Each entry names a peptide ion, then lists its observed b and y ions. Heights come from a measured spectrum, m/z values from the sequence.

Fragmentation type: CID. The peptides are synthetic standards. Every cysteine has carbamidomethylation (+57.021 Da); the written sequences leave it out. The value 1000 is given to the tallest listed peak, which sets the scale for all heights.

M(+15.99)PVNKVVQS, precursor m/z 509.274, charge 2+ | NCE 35
picco 234.11 int. 308 = y2
picco 245.10 int. 205 = b2
picco 333.18 int. 205 = y3
picco 344.16 int. 282 = b3
picco 392.72 int. 77 = b7++
picco 432.25 int. 51 = y4
picco 435.76 int. 333 = y8++
picco 456.75 int. 1000 = b8++
picco 458.21 int. 51 = b4
picco 560.34 int. 51 = y5
picco 586.30 int. 51 = b5
picco 674.38 int. 487 = y6
picco 685.37 int. 256 = b6
picco 773.45 int. 385 = y7
picco 784.44 int. 667 = b7
picco 870.50 int. 103 = y8
picco 912.50 int. 51 = b8

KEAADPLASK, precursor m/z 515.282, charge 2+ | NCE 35
picco 234.14 int. 220 = y2
picco 258.14 int. 110 = b2
picco 305.18 int. 310 = y3
picco 306.65 int. 70 = b6++
picco 315.68 int. 40 = y6++
picco 329.18 int. 60 = b3
picco 351.20 int. 70 = y7++
picco 363.20 int. 10 = b7++
picco 386.71 int. 20 = y8++
picco 398.71 int. 20 = b8++
picco 400.22 int. 160 = b4
picco 418.27 int. 70 = y4
picco 442.23 int. 160 = b9++
picco 451.23 int. 50 = y9++
picco 630.35 int. 90 = y6
picco 701.38 int. 150 = y7
picco 725.38 int. 60 = b7
picco 772.42 int. 670 = y8
picco 796.42 int. 260 = b8
picco 883.45 int. 210 = b9
picco 901.46 int. 1000 = y9

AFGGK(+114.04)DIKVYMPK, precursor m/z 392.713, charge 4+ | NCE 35
picco 219.11 int. 150 = b2
picco 244.17 int. 10 = y2
picco 288.15 int. 10 = b5++
picco 345.66 int. 40 = b6++
picco 375.21 int. 40 = y3
picco 383.22 int. 30 = y6++
picco 412.57 int. 20 = y9+++
picco 431.57 int. 70 = y10+++
picco 439.76 int. 310 = y7++
picco 450.58 int. 1000 = y11+++
picco 497.28 int. 60 = y8++
picco 499.60 int. 80 = y12+++
picco 538.27 int. 140 = y4
picco 618.34 int. 40 = y9++
picco 637.34 int. 30 = y5

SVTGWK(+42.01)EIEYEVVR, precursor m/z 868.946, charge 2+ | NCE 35
picco 274.19 int. 50 = y2
picco 288.16 int. 10 = b3
picco 345.18 int. 20 = b4
picco 373.26 int. 110 = y3
picco 502.30 int. 190 = y4
picco 531.26 int. 50 = b5
picco 603.82 int. 40 = y9++
picco 665.36 int. 400 = y5
picco 682.82 int. 170 = b11++
picco 696.86 int. 100 = y10++
picco 701.36 int. 80 = b6
picco 725.37 int. 80 = y11++
picco 775.90 int. 1000 = y12++
picco 794.40 int. 460 = y6
picco 825.43 int. 20 = y13++
picco 830.40 int. 80 = b7
picco 907.49 int. 350 = y7
picco 943.49 int. 70 = b8
picco 1036.53 int. 630 = y8
picco 1072.53 int. 90 = b9
picco 1206.64 int. 550 = y9
picco 1235.59 int. 70 = b10
picco 1364.64 int. 70 = b11
picco 1392.72 int. 60 = y10
picco 1449.74 int. 120 = y11
picco 1463.71 int. 60 = b12
picco 1550.78 int. 30 = y12
picco 1562.77 int. 60 = b13

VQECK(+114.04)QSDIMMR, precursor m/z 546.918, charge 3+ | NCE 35
picco 175.12 int. 20 = y1
picco 228.13 int. 170 = b2
picco 275.65 int. 40 = y4++
picco 306.16 int. 60 = y2
picco 357.18 int. 90 = b3
picco 376.68 int. 10 = y6++
picco 380.18 int. 30 = b5++
picco 437.20 int. 280 = y3
picco 440.70 int. 50 = y7++
picco 444.21 int. 100 = b6++
picco 487.72 int. 80 = b7++
picco 517.21 int. 100 = b4
picco 550.28 int. 30 = y4
picco 561.77 int. 80 = y8++
picco 601.78 int. 90 = b9++
picco 641.79 int. 220 = y9++
picco 665.31 int. 200 = y5
picco 667.30 int. 30 = b10++
picco 706.31 int. 1000 = y10++
picco 732.82 int. 10 = b11++
picco 752.34 int. 320 = y6
picco 759.35 int. 40 = b5
picco 770.34 int. 100 = y11++
picco 880.40 int. 50 = y7
picco 887.40 int. 20 = b6

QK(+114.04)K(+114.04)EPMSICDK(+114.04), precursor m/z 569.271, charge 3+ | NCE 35
picco 261.16 int. 260 = y1
picco 268.61 int. 20 = y3++
picco 325.15 int. 40 = y4++
picco 368.67 int. 60 = y5++
picco 371.20 int. 30 = b2
picco 371.70 int. 50 = b4++
picco 376.18 int. 180 = y2
picco 420.22 int. 30 = b5++
picco 482.71 int. 1000 = y7++
picco 485.74 int. 60 = b6++
picco 529.26 int. 50 = b7++
picco 536.21 int. 330 = y3
picco 547.24 int. 70 = y8++
picco 585.80 int. 30 = b8++
picco 613.34 int. 10 = b3
picco 649.30 int. 220 = y4
picco 665.82 int. 50 = b9++
picco 668.31 int. 90 = y9++
picco 723.33 int. 150 = b10++
picco 736.33 int. 630 = y5
picco 742.38 int. 50 = b4
picco 789.37 int. 30 = y10++
picco 867.37 int. 50 = y6
picco 964.42 int. 140 = y7

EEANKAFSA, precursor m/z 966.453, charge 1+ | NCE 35
picco 444.17 int. 50 = b4
picco 523.29 int. 100 = y5
picco 572.27 int. 230 = b5
picco 637.33 int. 140 = y6
picco 643.30 int. 510 = b6
picco 708.37 int. 230 = y7
picco 790.37 int. 1000 = b7
picco 837.41 int. 100 = y8
picco 877.41 int. 450 = b8

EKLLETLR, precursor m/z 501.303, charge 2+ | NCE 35
picco 175.12 int. 250 = y1
picco 242.66 int. 20 = b4++
picco 258.14 int. 100 = b2
picco 259.65 int. 20 = y4++
picco 288.20 int. 70 = y2
picco 357.71 int. 20 = b6++
picco 371.23 int. 250 = b3
picco 372.73 int. 60 = y6++
picco 389.25 int. 380 = y3
picco 414.25 int. 20 = b7++
picco 436.78 int. 290 = y7++
picco 484.31 int. 340 = b4
picco 518.29 int. 510 = y4
picco 613.36 int. 40 = b5
picco 631.38 int. 660 = y5
picco 714.40 int. 20 = b6
picco 744.46 int. 1000 = y6
picco 827.49 int. 50 = b7
picco 872.56 int. 20 = y7